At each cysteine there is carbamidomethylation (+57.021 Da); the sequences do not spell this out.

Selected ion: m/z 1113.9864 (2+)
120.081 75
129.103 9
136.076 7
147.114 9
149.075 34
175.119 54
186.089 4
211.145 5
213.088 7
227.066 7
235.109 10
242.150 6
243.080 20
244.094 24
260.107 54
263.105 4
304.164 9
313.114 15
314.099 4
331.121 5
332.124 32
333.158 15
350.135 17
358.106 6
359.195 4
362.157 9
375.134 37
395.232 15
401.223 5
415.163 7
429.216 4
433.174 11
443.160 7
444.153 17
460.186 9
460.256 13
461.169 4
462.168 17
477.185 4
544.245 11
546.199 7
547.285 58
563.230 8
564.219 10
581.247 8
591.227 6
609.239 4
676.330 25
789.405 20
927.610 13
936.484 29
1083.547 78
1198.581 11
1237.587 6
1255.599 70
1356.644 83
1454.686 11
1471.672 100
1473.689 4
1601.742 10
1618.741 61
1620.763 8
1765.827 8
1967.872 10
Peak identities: 120.081 = imm. F; 175.119 = y_1; 235.109 = int. SF; 243.080 = b_2-NH3; 244.094 = int. QD; 260.107 = b_2; 263.105 = int. FN(deam); 304.164 = y_2; 332.124 = int. DSF-H2O; 350.135 = int. DSF; 358.106 = b_3-NH3; 375.134 = b_3; 444.153 = b_4-H2O; 460.256 = y_4; 462.168 = b_4; 547.285 = y_5; 591.227 = b_5-H2O; 609.239 = b_5; 676.330 = y_6; 789.405 = y_7; 936.484 = y_8; 1083.547 = y_9; 1198.581 = y_10; 1237.587 = y_11-H2O; 1255.599 = y_11; 1356.644 = y_12; 1471.672 = y_13; 1601.742 = y_14-NH3; 1618.741 = y_14; 1765.827 = y_15; 1967.872 = y_17
Interpretation: MQDSFFN(deam)TGDFFLESGVER (secure)
Modified residues: deamidation on N7
Molecular formula: C99H139N23O34S
Error: +0.3 ppm
Share of listed intensity explained: 77%
Cleavages seen: 16 of 18
Source protein: 1-acyl-sn-glycerol-3-phosphate acyltransferase gamma (LOC118262091, A0A2H1X3D1)
Organism: Spodoptera frugiperda
Neutral mass: 2225.958 Da

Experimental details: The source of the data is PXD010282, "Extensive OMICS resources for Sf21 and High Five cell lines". Organisms in this study: Spodoptera frugiperda and Trichoplusia ni. Sample details: strain: Sf21; material: cells; extract: tryptic peptides, high pH reversed-phase prefractionated; method: MaxQuant Andromeda peak list, HCD FTMS. Cleavage enzyme: trypsin. Where isotope peaks gave a fragment's charge, it was converted to its singly charged m/z.